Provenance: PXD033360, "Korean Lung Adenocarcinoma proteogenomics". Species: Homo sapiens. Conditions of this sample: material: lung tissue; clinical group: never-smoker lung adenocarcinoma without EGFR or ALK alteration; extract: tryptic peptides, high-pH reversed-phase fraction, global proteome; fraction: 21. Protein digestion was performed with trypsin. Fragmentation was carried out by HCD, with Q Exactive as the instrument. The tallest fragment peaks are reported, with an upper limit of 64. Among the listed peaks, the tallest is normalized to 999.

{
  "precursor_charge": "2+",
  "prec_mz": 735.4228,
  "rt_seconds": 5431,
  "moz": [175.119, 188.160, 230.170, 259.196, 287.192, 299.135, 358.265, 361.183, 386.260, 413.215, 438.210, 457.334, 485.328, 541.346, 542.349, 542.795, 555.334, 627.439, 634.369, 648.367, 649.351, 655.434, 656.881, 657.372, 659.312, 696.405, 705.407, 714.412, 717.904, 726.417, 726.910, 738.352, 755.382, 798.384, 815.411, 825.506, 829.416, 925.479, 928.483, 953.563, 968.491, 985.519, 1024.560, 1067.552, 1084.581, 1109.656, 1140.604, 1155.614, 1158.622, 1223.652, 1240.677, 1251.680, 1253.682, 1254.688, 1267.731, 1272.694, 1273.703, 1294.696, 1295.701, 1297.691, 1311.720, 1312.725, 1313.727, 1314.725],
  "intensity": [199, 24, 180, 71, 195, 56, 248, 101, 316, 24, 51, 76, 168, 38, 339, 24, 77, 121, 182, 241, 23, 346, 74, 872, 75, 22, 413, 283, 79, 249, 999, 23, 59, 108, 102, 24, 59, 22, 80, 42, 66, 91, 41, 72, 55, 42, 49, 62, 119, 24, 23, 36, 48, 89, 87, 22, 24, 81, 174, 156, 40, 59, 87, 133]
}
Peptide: [TMT6plex]-GVVGLP[Oxidation]GQRGER (moderate)
Annotated peaks: y(1) (175.119); tag ion (230.170); a(1) (259.196); b(1) (287.192); int(P[Oxidation]GQ) (299.135); a(2) (358.265); y(3) (361.183); b(2) (386.260); a(3) (457.334); b(3) (485.328); b(4) (542.349); y(10)²⁺ (542.795); b(9)²⁺ (555.334); a(5) (627.439); b(11)²⁺ (648.367); b(5) (655.434); parent-H2O²⁺ (726.417); parent-NH3²⁺ (726.910); y(7)-NH3 (798.384); y(7) (815.411); b(7) (825.506); b(8) (953.563); y(9)-NH3 (968.491); y(9) (985.519); y(10)-NH3 (1067.552); y(10) (1084.581); b(9) (1109.656)